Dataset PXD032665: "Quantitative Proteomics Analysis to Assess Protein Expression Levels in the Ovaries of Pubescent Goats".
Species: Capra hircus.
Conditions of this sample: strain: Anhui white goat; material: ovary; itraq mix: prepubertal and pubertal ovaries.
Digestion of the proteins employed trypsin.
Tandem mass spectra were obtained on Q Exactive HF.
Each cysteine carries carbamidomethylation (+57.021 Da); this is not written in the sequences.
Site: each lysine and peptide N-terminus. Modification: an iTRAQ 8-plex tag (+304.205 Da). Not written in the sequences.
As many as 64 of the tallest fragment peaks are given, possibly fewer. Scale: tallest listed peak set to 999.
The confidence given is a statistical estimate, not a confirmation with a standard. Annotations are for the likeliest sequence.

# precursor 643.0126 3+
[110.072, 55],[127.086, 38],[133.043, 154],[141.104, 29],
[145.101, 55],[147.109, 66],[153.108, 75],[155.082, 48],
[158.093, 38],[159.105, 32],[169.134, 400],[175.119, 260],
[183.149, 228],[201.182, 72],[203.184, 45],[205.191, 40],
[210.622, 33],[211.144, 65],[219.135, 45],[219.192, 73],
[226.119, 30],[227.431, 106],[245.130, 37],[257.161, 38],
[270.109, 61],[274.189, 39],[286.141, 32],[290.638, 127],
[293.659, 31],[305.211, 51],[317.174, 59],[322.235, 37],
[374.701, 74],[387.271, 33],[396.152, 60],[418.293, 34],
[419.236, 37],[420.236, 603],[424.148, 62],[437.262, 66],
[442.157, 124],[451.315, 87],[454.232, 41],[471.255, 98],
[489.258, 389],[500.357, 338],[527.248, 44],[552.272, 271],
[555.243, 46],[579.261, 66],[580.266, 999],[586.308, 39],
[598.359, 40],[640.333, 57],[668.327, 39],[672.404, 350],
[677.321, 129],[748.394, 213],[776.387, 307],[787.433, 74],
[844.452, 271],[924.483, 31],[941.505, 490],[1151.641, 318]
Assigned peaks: 175.119 y1 +R; 274.189 y2 +V; 387.271 y3 +L; 500.357 y4 +L; 672.404 y6 +GD; 787.433 y7 +D; 844.452 y8 +G; 941.505 y9 +P; 471.255 y9++; 1151.641 y11 +PL; 420.236 b1 +D; 580.266 b2 +C; 677.321 b3 +P; 776.387 b4 +V; 158.093 y1-NH3; 257.161 y2-NH3; 598.359 y5-NH3; 924.483 y9-NH3; 552.272 a2; 748.394 a4; 127.086 int. PG-CO; 155.082 int. PG; 183.149 int. PL-CO; 211.144 int. PL; 270.109 int. PGD; 286.141 int. GDL; 442.157 int. PGDGD; 555.243 int. PGDGDL; 133.043 Imm-C(cam); 305.211 whole tag
Candidate: DCPVPLPGDGDLLVR [0.99]
Calculated monoisotopic mass: 1926.0188 Da
Mass error: -1.4 ppm
Intensity explained: 69%
Bond coverage: 12 of 14
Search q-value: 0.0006
Protein match: 15-oxoprostaglandin 13-reductase (PTGR3, A0A452F8C8)
Residues: 54-68
Order not fixed by the main ion series: P5-L6, G10-D11